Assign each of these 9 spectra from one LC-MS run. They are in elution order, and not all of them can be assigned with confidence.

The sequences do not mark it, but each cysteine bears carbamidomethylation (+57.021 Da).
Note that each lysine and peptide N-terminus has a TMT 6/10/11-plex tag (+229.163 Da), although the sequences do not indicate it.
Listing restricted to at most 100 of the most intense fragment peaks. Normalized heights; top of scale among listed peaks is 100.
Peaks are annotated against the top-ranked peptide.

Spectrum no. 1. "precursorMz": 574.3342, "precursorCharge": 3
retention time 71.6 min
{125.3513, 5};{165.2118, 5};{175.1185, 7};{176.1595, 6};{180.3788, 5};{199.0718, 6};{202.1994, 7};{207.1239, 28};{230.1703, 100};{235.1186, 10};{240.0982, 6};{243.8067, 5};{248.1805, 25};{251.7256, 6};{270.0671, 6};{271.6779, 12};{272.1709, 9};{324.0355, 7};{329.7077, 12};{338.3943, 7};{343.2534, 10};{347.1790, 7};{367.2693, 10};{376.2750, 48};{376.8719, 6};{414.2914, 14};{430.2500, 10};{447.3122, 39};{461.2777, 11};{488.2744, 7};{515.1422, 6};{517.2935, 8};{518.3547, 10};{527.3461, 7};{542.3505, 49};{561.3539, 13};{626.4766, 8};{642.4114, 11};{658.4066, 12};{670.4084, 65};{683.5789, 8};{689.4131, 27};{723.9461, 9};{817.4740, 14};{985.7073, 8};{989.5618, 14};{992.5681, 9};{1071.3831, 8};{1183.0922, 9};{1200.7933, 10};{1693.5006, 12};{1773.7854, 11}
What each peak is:
m/z 376.2750: y1
m/z 447.3122: y2
m/z 689.4131: y4
m/z 817.4740: y5
m/z 343.2534: b1
m/z 414.2914: b2
m/z 542.3505: b3
m/z 670.4084: b4
m/z 642.4114: a4
m/z 230.1703: whole tag
Top hit: LAQQPHQNQAK, very likely
Calculated monoisotopic mass: 1719.9786 Da; Precursor error: +1.3 ppm; Backbone bonds with an ion: 8 of 10; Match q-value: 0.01; Organism: Homo sapiens

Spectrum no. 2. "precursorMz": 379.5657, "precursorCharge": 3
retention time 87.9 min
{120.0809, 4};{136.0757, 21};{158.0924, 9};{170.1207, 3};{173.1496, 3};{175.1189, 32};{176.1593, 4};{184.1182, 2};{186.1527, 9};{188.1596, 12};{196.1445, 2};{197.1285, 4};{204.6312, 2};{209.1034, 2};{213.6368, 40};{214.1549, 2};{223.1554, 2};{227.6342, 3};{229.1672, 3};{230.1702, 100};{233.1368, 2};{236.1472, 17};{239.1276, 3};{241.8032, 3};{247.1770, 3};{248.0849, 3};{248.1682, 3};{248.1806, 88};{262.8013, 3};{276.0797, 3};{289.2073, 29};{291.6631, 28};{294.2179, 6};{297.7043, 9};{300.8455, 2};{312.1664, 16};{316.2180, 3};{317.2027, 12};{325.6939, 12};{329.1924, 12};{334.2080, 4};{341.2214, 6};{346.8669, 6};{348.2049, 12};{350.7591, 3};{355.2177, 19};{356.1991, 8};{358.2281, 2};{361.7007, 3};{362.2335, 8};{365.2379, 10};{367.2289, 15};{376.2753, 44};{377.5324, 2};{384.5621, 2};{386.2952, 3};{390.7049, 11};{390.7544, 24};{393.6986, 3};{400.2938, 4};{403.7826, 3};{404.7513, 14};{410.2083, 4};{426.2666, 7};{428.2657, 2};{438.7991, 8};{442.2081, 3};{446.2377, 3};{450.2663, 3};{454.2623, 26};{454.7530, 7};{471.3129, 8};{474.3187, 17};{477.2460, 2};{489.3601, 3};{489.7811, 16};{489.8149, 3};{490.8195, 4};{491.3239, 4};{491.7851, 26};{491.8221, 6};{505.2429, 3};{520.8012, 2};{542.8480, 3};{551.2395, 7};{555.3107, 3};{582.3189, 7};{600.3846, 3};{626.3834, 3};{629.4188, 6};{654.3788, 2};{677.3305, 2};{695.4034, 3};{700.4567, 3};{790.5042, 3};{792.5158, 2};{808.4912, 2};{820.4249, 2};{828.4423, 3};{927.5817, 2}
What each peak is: no ion series assigned
Top hit: unassigned

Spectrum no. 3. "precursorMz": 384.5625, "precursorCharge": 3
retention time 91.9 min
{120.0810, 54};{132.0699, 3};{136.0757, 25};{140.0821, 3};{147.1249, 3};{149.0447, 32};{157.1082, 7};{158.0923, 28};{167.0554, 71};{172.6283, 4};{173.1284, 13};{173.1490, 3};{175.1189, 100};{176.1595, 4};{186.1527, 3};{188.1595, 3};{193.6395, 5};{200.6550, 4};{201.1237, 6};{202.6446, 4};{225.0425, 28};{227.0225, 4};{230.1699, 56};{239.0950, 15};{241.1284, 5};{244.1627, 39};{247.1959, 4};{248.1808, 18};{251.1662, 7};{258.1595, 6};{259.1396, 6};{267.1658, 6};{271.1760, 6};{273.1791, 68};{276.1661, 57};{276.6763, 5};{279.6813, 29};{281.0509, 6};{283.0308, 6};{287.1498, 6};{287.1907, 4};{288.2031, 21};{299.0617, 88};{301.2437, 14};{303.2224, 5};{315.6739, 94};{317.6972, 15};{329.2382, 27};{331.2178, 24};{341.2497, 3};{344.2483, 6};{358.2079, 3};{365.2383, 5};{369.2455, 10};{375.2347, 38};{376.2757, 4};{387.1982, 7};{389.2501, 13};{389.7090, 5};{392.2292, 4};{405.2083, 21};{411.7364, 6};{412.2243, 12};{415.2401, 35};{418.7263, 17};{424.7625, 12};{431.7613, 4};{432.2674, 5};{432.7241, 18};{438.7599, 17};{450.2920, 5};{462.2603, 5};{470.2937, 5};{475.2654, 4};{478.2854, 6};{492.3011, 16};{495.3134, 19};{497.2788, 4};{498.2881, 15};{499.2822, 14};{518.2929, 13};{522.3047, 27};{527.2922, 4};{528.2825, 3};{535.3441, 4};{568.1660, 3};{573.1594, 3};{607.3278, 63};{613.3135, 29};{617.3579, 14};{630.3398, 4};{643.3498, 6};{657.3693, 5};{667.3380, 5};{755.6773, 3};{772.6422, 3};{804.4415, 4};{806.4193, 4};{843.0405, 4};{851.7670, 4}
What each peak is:
m/z 175.1189: y1
m/z 276.1661: y2
m/z 405.2083: y3
m/z 518.2929: y4
m/z 331.2178: b1
m/z 478.2854: b2
m/z 317.6972: b3++
m/z 438.7599: b5++
m/z 157.1082: y1-H2O
m/z 158.0923: y1-NH3
m/z 259.1396: y2-NH3
m/z 387.1982: y3-H2O
m/z 657.3693: y5-NH3
m/z 804.4415: y6-NH3
m/z 617.3579: b3-NH3
m/z 303.2224: a1
m/z 450.2920: a2
m/z 120.0810: imm(F)
m/z 230.1699: whole tag
Top hit: TFRIETR, very likely; else TFRLETR, long shot
These differ only by I and L, which have the same mass.
Calculated monoisotopic mass: 1150.6661 Da; Precursor error: -0.4 ppm; Backbone bonds with an ion: 6 of 6; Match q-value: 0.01

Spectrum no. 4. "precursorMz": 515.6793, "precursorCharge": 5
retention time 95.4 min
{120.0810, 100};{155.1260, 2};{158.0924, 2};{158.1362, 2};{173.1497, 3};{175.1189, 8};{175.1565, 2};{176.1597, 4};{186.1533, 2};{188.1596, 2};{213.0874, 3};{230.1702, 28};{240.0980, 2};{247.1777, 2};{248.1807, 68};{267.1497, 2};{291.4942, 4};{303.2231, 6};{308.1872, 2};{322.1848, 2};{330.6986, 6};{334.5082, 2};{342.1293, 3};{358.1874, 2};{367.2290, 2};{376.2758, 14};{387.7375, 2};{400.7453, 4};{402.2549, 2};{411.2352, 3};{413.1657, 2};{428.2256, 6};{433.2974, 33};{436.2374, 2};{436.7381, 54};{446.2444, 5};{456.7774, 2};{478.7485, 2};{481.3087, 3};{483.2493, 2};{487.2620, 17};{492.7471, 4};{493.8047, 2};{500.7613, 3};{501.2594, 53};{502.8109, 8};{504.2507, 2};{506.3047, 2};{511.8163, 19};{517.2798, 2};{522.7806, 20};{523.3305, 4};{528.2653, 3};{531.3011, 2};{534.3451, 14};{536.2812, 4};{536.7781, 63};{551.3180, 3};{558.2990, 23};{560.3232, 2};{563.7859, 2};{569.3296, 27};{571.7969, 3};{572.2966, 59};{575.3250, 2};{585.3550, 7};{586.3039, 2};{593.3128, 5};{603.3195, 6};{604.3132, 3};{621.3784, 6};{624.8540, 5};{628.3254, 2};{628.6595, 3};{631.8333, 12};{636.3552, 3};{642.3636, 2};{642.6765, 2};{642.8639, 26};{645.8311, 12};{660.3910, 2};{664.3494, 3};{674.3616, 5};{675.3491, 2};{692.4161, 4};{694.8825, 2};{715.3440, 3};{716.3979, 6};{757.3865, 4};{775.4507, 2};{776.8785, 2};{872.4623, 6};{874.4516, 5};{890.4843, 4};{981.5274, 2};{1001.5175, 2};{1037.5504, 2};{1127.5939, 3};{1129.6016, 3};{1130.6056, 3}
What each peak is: no ion series assigned
Top hit: not identified

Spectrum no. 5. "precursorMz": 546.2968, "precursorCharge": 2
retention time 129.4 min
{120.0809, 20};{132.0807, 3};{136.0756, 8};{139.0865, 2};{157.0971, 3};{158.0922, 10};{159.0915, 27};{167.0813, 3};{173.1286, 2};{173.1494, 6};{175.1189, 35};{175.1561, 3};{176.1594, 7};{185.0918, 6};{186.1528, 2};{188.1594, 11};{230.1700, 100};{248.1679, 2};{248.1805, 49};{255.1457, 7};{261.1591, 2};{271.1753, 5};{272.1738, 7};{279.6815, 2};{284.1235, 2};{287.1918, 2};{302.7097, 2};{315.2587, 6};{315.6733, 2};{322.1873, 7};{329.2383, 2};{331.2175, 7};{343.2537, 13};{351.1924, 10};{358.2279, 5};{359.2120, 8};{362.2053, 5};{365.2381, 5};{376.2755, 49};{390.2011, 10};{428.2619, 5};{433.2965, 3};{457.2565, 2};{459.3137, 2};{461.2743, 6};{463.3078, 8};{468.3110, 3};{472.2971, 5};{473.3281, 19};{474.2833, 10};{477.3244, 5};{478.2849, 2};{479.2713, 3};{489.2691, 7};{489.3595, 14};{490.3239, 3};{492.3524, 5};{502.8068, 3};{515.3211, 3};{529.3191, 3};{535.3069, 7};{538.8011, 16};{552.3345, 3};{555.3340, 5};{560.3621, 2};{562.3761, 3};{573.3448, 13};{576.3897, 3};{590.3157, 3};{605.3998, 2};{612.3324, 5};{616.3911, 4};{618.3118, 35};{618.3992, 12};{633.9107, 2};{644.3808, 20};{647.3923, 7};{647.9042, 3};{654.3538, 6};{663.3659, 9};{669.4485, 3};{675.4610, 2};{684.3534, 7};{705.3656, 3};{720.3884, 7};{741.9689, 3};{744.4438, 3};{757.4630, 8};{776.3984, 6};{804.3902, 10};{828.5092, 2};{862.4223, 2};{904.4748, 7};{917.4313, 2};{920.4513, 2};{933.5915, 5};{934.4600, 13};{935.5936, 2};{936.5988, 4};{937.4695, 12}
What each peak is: no ion series assigned
Top hit: no confident match

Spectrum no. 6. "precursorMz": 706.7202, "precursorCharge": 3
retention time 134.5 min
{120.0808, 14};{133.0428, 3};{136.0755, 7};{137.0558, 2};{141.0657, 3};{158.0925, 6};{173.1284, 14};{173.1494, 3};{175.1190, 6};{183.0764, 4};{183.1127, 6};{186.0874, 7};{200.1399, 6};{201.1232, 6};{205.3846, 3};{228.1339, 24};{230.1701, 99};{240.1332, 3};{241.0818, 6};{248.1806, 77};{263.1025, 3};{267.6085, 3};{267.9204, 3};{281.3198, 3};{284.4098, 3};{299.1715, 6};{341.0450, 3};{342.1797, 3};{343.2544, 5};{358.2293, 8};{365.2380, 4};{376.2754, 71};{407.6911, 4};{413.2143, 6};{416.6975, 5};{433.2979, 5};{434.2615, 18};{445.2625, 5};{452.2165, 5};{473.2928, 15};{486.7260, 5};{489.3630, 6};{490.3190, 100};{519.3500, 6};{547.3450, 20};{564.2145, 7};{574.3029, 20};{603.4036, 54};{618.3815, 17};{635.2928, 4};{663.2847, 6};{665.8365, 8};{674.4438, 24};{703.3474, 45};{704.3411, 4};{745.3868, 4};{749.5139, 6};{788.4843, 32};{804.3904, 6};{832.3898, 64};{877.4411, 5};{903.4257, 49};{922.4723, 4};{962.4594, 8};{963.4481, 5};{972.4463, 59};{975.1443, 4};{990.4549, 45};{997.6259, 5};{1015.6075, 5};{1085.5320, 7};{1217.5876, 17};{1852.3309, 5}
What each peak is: no ion series assigned
Top hit: no reliable match

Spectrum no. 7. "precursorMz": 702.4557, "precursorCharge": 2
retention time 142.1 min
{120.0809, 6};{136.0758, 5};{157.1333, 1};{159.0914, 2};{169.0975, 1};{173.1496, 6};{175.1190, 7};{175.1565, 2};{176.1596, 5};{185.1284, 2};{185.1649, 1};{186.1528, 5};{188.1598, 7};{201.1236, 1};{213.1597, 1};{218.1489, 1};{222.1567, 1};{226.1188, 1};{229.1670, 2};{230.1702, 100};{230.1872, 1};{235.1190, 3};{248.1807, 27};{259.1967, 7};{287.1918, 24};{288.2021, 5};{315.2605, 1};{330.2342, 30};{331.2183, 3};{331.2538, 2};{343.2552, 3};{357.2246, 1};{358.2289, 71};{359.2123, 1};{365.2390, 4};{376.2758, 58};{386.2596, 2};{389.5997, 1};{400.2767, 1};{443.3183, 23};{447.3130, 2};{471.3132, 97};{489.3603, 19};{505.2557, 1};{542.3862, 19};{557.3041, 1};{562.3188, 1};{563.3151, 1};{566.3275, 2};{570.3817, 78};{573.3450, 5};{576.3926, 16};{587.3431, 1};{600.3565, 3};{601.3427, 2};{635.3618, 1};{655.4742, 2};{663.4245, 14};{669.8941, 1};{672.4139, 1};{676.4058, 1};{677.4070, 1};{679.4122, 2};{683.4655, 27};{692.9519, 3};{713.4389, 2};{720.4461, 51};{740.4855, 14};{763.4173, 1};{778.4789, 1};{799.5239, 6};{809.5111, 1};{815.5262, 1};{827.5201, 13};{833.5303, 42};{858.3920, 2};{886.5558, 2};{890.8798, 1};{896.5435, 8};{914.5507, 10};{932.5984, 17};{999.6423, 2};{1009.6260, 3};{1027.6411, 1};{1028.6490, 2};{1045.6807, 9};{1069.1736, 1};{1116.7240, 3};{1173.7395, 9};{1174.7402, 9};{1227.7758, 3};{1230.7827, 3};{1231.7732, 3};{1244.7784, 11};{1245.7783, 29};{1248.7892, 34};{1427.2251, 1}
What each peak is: no ion series assigned
Top hit: no reliable match

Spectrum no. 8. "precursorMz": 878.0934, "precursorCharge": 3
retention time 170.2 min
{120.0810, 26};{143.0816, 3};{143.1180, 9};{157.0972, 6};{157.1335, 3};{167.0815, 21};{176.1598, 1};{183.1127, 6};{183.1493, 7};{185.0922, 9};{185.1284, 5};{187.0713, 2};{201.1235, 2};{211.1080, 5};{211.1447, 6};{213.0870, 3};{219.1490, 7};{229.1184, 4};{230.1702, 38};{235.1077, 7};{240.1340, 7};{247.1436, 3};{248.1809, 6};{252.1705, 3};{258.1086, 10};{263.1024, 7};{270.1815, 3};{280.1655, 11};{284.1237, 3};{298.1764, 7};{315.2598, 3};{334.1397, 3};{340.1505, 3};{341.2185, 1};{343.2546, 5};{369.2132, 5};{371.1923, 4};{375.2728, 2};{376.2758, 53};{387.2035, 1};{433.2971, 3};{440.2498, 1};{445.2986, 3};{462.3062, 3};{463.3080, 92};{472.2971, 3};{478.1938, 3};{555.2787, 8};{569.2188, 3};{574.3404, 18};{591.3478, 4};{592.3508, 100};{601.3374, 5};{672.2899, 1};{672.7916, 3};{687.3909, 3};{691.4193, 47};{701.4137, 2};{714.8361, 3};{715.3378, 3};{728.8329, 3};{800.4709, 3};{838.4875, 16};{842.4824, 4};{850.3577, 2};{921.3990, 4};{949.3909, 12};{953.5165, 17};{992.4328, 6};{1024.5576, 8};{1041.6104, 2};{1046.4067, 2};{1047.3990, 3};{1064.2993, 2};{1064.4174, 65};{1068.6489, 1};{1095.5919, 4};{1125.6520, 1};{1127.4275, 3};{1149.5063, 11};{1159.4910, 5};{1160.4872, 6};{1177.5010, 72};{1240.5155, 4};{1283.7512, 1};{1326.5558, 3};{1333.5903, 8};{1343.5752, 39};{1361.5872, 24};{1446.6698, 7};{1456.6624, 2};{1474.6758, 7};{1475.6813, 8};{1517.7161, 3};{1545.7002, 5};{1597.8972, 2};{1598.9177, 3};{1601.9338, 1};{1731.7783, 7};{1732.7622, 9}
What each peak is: no ion series assigned
Top hit: none found

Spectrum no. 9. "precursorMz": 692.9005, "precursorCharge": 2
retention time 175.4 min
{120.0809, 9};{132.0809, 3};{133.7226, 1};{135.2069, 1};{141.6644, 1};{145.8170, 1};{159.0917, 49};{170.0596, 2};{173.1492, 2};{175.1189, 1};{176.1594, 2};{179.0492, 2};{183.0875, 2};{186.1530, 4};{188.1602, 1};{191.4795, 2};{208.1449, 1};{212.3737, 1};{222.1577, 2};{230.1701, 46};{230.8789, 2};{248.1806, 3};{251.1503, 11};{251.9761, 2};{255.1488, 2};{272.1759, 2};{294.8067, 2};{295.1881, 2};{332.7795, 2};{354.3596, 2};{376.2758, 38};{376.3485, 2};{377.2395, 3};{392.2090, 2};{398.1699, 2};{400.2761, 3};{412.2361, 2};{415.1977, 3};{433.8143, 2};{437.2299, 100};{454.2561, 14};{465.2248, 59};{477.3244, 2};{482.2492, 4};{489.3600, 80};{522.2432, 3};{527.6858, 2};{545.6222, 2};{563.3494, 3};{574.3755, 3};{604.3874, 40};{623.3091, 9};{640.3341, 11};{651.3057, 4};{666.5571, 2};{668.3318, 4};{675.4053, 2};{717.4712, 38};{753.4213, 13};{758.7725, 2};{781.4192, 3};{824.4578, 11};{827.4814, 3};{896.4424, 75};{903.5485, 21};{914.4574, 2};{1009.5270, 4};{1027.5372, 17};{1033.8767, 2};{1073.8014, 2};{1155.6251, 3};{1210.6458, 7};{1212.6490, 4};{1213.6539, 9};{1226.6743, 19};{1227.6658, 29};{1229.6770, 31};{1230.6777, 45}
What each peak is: no ion series assigned
Top hit: unknown

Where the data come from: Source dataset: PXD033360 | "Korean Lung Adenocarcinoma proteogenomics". The origin of the sample is Homo sapiens. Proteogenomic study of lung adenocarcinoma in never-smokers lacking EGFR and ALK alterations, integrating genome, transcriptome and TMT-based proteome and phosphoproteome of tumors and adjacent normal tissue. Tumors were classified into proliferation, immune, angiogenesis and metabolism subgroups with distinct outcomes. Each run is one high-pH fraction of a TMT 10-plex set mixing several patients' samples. Conditions of this sample: material: lung tissue; clinical group: never-smoker lung adenocarcinoma without EGFR or ALK alteration; extract: tryptic peptides, high-pH reversed-phase fraction, global proteome; fraction: 3. The proteins underwent trypsin digestion. MS instrument: Q Exactive | fragmentation: HCD.